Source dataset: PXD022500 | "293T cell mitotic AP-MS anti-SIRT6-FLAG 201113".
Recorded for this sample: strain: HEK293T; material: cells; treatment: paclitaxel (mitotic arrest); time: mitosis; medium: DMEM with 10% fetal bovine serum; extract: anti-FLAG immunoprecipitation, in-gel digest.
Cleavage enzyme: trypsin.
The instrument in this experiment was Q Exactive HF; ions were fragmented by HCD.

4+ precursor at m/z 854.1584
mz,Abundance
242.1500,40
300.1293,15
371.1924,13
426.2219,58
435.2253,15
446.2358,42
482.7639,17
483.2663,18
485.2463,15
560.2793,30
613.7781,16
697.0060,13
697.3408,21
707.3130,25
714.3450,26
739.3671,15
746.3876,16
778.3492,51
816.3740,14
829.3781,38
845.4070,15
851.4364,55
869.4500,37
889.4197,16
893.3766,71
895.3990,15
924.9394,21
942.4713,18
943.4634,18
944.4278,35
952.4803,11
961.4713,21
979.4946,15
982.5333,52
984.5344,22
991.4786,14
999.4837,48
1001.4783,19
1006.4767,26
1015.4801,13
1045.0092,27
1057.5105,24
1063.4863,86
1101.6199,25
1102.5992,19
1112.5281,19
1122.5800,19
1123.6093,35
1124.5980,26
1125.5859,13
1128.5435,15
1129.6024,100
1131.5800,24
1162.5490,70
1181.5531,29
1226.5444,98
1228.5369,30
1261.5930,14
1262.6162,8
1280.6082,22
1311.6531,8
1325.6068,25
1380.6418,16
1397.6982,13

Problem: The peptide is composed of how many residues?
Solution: 31 amino acid residues.

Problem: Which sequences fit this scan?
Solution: LQEESDLELAKETFGVNNAVYGIDAM(ox)NPSSR - 99%

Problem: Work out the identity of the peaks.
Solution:
mz,ion
242.1500,b2
300.1293,internal NNA
371.1924,b3
446.2358,y4
560.2793,y5
613.7781,y11 2+
707.3130,y6
778.3492,y7
829.3781,y8-CH4SO
893.3766,y8
942.4713,y9-CH4SO
943.4634,b17-H2O 2+
944.4278,b8
952.4803,b17 2+
999.4837,y10-CH4SO
1006.4767,y9
1045.0092,b19 2+
1057.5105,b9
1063.4863,y10
1128.5435,b10
1162.5490,y11-CH4SO
1226.5444,y11
1325.6068,y12

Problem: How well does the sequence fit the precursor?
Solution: The deviation from the calculated m/z of 854.1596 is -1.4 ppm.

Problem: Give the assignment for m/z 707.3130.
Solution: m/z: 707.3130 | Ion: y6 | Description: the last 6 residues (MNPSSR), charge 1+

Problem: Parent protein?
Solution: Eukaryotic translation initiation factor 3 subunit J (EIF3J, O75822), residues 123 to 153.

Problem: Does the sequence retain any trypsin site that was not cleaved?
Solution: 1; cleavage was missed after K11.